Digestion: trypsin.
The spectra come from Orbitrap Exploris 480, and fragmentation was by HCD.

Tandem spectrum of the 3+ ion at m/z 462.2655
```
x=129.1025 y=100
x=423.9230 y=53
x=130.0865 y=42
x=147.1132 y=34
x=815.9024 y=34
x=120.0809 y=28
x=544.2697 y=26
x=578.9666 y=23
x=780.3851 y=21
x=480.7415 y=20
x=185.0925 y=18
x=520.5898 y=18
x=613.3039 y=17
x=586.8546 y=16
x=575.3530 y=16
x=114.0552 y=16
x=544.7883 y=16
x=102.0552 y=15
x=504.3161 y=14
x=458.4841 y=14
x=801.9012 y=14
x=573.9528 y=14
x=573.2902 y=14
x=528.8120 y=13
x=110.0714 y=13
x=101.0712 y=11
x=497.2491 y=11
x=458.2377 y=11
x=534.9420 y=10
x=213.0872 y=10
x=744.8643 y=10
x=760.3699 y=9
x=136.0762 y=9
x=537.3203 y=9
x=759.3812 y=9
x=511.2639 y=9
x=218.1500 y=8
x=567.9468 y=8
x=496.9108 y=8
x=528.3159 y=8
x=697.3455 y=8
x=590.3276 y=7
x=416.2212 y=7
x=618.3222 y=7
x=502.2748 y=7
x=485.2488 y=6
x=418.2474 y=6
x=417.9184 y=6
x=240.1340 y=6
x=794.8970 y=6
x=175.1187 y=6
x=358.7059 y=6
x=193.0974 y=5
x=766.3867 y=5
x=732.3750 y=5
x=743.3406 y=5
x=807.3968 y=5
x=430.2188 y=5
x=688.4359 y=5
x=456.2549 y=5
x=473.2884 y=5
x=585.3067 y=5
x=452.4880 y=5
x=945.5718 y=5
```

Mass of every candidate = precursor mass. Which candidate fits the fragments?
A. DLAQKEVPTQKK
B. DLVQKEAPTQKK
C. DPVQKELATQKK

Pick C, DPVQKELATQKK.

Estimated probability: 99%
What each peak is:
m/z 101.0712: imm Q
m/z 102.0552: imm E
m/z 129.1025: y1-H2O
m/z 130.0865: y1-NH3
m/z 147.1132: y1
m/z 185.0925: a2
m/z 213.0872: b2
m/z 423.9230: y11 3+
m/z 473.2884: y8 2+
m/z 504.3161: y4
m/z 528.3159: y9-H2O 2+
m/z 528.8120: y9-NH3 2+
m/z 537.3203: y9 2+
m/z 575.3530: y5
m/z 586.8546: y10 2+
m/z 688.4359: y6
m/z 697.3455: b6
m/z 945.5718: y8